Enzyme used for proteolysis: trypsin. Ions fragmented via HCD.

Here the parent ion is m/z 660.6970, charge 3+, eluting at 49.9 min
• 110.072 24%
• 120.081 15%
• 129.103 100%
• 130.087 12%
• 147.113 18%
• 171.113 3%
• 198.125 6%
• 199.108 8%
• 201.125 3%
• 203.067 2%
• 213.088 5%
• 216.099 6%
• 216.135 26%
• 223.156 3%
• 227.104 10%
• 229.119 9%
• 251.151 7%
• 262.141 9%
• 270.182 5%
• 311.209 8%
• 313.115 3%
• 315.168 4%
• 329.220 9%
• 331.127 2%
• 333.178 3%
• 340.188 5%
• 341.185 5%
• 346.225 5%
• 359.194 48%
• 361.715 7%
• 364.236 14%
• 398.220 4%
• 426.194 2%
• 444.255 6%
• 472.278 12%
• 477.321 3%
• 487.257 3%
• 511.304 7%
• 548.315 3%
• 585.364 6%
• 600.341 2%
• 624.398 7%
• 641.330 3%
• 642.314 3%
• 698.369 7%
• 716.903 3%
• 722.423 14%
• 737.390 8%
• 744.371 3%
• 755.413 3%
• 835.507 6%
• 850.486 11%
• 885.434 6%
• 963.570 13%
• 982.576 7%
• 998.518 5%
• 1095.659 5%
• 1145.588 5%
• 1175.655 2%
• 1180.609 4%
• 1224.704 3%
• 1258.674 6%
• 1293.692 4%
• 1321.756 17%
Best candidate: SKLDSQPELFIHIIPN[Deamidated]K (99%)
PTMs: deamidation on N16 | Elemental formula: C91H146N22O27 | Bond coverage: 13 of 16 | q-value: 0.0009 | Observed mass: 1979.069 Da
Explained peaks:
y(1): 147.113
y(2): 262.141
y(3): 359.194
y(4): 472.278
y(5): 585.364
y(6): 722.423
y(6)^2+: 361.715
y(7): 835.507
y(8): 982.576
y(9): 1095.659
y(10): 1224.704
y(11): 1321.756
b(2): 216.135
b(3): 329.220
b(8): 885.434
b(9): 998.518
b(10): 1145.588
b(11): 1258.674
b(12)^2+: 698.369
y(1)-H2O: 129.103
y(1)-NH3: 130.087
y(3)-H2O: 341.185
y(12)-NH3^2+: 716.903
b(2)-H2O: 198.125
b(2)-NH3: 199.108
b(3)-H2O: 311.209
b(6)-H2O: 641.330
b(6)-NH3: 642.314
internal-LD-CO: 201.125
internal-DS: 203.067
internal-PN[Deamidated]: 213.088
internal-SQ: 216.099
internal-IH-CO: 223.156
internal-PE: 227.104
internal-LD: 229.119
internal-IH: 251.151
internal-DSQ-H2O: 313.115
internal-DSQ: 331.127
internal-PEL: 340.188
internal-IHI: 364.236
internal-FIH: 398.220
internal-IHII: 477.321
internal-PELF: 487.257
internal-LFIH: 511.304
internal-PELFI: 600.341
imm(H): 110.072
imm(F): 120.081